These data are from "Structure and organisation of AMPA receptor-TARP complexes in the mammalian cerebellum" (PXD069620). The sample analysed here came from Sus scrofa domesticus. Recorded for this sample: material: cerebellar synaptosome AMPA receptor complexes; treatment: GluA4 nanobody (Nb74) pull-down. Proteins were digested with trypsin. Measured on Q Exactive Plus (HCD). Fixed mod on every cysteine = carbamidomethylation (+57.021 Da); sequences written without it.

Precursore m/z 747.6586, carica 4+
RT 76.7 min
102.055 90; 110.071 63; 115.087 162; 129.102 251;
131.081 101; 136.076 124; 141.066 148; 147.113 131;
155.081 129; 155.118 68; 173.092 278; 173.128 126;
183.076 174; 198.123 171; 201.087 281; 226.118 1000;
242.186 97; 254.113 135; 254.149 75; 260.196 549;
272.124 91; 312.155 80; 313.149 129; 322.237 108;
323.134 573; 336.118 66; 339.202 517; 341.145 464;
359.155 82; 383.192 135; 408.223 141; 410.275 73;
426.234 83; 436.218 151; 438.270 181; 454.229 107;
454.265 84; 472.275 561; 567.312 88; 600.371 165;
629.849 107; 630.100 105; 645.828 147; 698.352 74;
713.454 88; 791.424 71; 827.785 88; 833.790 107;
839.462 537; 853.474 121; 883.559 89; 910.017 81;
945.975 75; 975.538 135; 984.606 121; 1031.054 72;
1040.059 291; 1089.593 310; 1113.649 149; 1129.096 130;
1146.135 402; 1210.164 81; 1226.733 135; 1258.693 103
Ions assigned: 147.113 y1, 260.196 y2, 472.275 y4, 600.371 y5, 713.454 y6, 883.559 y8, 984.606 y9, 1113.649 y10, 1226.733 y11, 853.474 y15++, 910.017 y16++, 975.538 y17++, 1040.059 y18++, 1089.593 y19++, 1146.135 y20++, 1210.164 y21++, 201.087 b2, 272.124 b3, 359.155 b4, 129.102 y1-H2O, 242.186 y2-H2O, 454.265 y4-H2O, 1031.054 y18-H2O++, 183.076 b2-H2O, 254.113 b3-H2O, 341.145 b4-H2O, 454.229 b5-H2O, 102.055 a1, 173.092 a2, 198.123 int. PQ-CO, 226.118 int. PQ, 339.202 int. LPQ, 426.234 int. SLPQ, 438.270 int. PQLV, 567.312 int. PQLVE, 698.352 int. PQLVEM, 110.071 imm. H
Peptide: EAASLPQLVEMIVDHQIETGLLKPDLK
Estimated confidence: very high, 99%
Calculated monoisotopic mass: 2986.6049 Da; Bonds covered: 19 of 26; Precursor neutral mass: 2986.605 Da; Residues the ladder does not order: E1-A2, L5-P6, V13-Q16, G20-L21, P24-D25